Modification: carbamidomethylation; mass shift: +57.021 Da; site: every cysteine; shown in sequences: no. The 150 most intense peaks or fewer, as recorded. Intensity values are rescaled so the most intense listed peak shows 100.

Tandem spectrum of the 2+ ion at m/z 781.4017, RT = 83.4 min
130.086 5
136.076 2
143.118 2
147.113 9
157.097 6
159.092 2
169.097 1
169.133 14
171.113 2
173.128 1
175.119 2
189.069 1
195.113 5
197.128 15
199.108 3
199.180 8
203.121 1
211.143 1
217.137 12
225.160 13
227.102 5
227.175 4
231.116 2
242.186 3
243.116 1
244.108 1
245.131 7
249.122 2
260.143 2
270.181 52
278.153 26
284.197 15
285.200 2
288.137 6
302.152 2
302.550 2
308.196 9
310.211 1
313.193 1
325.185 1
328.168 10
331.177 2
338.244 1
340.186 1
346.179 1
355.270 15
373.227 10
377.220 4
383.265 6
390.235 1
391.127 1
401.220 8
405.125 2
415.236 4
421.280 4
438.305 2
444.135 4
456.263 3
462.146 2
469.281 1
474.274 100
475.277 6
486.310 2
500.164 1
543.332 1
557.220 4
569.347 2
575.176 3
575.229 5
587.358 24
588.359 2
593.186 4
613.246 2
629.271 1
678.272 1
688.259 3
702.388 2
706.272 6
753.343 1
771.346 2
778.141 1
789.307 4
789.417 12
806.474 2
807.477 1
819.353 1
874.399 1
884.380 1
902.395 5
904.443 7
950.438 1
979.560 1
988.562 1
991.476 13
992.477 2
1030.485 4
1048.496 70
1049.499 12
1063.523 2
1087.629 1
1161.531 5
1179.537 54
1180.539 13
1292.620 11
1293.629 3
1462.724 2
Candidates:
1. VGIIMGSDSDLPVMK - 0.99
Modifications: none
Elemental formula: C67H116N16O22S2
Monoisotopic mass: 1560.7892 Da
Precursor mass error: -0.2 ppm
Explained intensity: 79%
Backbone bonds with an ion: 14 of 14
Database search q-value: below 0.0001
Protein: phosphoribosylaminoimidazole carboxylase (KK1_007170, A0A151U5B8)
Organism: Cajanus cajan
Measured neutral mass: 1560.789 Da
Residues the ladder does not order: none
Assignments:
147.113	y1
278.153	y2
377.220	y3
474.274	y4
587.358	y5
702.388	y6
789.417	y7
904.443	y8
991.476	y9
1048.496	y10
1179.537	y11
1292.620	y12
1462.724	y14
157.097	b2
270.181	b3
383.265	b4
130.086	y1-NH3
260.143	y2-H2O
456.263	y4-H2O
1030.485	y10-H2O
1161.531	y11-H2O
242.186	a3
355.270	a4
143.118	int. GI-CO
169.133	int. PV-CO
171.113	int. GI
189.069	int. MG
197.128	int. PV
199.180	int. II-CO
203.121	int. VM-CO
211.143	int. LP
217.137	int. IM-CO
227.175	int. II
231.116	int. VM
245.131	int. IM
284.197	int. GII
302.152	int. IMG
310.211	int. LPV
328.168	int. PVM
391.127	int. MGSD
405.125	int. SDSD
415.236	int. GIIM
285.200	int. GII 13C
475.277	y4 13C
588.359	y5 13C
992.477	y9 13C
1049.499	y10 13C
1180.539	y11 13C
1293.629	y12 13C

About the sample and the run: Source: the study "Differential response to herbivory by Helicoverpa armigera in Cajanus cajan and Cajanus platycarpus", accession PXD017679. The biological source of the sample is Cajanus cajan. The sample: material: leaf. For digestion, trypsin was used. Data were collected on Q Exactive HF.